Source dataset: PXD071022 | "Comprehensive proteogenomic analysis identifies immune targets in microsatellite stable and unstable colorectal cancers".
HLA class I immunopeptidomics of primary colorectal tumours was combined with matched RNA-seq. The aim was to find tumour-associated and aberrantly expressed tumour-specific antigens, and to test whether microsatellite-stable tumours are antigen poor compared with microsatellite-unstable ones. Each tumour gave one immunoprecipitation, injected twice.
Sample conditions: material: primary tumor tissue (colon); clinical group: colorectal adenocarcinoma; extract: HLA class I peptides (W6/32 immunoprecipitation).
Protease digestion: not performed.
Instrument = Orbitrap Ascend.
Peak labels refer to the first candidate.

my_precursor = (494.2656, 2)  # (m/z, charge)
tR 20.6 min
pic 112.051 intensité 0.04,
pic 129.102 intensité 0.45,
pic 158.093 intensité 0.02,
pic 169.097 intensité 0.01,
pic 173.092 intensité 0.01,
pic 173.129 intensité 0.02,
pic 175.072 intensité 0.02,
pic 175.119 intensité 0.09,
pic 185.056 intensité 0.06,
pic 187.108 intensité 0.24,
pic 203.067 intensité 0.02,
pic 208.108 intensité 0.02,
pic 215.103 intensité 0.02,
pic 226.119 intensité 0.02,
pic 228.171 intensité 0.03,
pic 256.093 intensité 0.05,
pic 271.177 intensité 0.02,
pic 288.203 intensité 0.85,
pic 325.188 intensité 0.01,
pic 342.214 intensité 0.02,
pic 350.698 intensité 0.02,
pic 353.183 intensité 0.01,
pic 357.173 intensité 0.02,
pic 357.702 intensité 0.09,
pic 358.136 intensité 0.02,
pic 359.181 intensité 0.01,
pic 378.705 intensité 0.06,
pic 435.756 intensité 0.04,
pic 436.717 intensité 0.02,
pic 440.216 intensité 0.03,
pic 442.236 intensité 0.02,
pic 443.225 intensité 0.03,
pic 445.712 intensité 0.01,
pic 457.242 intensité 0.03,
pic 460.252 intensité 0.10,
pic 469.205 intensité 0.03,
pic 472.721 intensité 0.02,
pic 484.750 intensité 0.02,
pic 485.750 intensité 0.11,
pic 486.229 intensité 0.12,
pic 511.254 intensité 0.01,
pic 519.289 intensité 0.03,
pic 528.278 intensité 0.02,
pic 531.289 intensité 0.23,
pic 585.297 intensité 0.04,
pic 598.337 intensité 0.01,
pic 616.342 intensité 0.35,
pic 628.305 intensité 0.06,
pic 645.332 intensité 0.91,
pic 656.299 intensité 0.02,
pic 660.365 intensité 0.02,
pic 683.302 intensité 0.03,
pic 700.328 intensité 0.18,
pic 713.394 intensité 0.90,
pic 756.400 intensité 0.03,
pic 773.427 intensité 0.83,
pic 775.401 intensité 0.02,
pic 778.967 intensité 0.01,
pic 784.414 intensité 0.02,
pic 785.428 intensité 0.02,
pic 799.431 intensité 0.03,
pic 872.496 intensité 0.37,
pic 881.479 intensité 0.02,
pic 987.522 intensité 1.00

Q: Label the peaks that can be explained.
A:
y1	175.119
y2	288.203
y4	460.252
y5	531.289
y6	645.332
y7	773.427
y8	872.496
b2	215.103
b4	457.242
b5	528.278
b6	585.297
b7	700.328
y1-NH3	158.093
y2-NH3	271.177
y4-NH3	443.225
y6-NH3	628.305
y7-NH3	756.400
y7-NH3(2+)	378.705
b3-H2O	325.188
b4-NH3	440.216
b5-NH3	511.254
b7-NH3	683.302
a2	187.108
p-NH3(2+)	485.750
p	987.522
int VK	228.171
int VKN	342.214
int NAGD	358.136

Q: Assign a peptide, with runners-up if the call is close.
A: DVKNAGDLR (confidence 99%)

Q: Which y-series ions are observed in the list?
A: y1, y2, y4, y5, y6, y7 and y8.

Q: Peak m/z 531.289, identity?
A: m/z 531.289 is labelled y5, which refers to the last 5 residues (AGDLR), charge 1+.

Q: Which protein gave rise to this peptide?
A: EKC/KEOPS complex subunit TPRKB (TPRKB, Q9Y3C4), residues 22 to 30.